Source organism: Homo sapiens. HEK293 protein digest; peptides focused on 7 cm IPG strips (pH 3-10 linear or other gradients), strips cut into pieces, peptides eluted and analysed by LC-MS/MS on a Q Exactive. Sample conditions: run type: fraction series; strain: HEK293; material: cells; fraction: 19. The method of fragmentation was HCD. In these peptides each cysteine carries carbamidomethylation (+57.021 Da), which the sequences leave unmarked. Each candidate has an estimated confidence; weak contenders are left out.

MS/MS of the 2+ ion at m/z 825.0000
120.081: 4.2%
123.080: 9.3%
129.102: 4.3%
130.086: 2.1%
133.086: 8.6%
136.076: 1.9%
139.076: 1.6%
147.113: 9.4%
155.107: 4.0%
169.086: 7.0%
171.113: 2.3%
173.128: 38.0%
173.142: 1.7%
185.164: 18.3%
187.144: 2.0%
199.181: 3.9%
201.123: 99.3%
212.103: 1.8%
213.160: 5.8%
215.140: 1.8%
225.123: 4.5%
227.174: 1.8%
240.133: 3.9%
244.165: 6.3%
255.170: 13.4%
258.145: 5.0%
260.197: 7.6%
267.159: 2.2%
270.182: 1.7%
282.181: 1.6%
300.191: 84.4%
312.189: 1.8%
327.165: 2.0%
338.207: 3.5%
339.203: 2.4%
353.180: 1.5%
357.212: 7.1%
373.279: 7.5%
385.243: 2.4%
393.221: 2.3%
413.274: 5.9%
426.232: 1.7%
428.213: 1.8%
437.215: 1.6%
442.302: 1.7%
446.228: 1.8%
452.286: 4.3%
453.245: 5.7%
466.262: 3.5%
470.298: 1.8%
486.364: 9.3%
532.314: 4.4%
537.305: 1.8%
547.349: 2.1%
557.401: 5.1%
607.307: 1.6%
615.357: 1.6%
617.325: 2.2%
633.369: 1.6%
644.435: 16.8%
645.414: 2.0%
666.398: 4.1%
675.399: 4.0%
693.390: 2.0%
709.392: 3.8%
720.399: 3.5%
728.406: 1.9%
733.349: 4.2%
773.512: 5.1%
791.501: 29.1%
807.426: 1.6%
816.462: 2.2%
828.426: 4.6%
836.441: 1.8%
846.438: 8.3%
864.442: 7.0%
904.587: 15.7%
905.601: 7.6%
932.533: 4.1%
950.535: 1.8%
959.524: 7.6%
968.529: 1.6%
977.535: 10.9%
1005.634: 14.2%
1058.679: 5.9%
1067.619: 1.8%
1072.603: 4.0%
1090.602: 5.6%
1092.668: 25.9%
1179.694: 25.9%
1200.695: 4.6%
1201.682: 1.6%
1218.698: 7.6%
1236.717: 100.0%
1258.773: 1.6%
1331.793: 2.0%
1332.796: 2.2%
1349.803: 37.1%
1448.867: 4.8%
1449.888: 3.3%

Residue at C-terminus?
Lysine [K].

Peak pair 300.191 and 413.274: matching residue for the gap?
The gap amounts to 113.083; the matching residue is leucine or isoleucine (L/I) at residue mass 113.084.

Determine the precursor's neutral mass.
Computed: 1647.985 Da. Method: (m/z − 1.00728) × 2.

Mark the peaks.
147.113 [y1], 260.197 [y2], 373.279 [y3], 486.364 [y4], 557.401 [y5], 644.435 [y6], 791.501 [y7], 904.587 [y8], 1005.634 [y9], 1092.668 [y10], 1179.694 [y11], 1236.717 [y12], 1349.803 [y13], 675.399 [y13^2], 1448.867 [y14], 201.123 [b2], 300.191 [b3], 413.274 [b4], 470.298 [b5], 129.102 [y1-18], 130.086 [y1-17], 1218.698 [y12-18], 1331.793 [y13-18], 666.398 [y13-18^2], 282.181 [b3-18], 452.286 [b5-18], 173.128 [a2], 442.302 [a5], 171.113 [int. IG], 185.164 [int. LV-28], 187.144 [int. TL-28], 199.181 [int. LL-28], 213.160 [int. LV], 215.140 [int. TL], 227.174 [int. LL], 240.133 [int. IGS-18], 258.145 [int. IGS], 270.182 [int. VIG], 357.212 [int. VIGS], 385.243 [int. SALL], 120.081 [Imm-F], 1332.796 [y13-18+i]

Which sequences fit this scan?
SLVIGSSTLFSALLIK [99%]

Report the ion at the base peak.
m/z 1236.717 is identified as y12, representing the last 12 residues (GSSTLFSALLIK), charge 1+.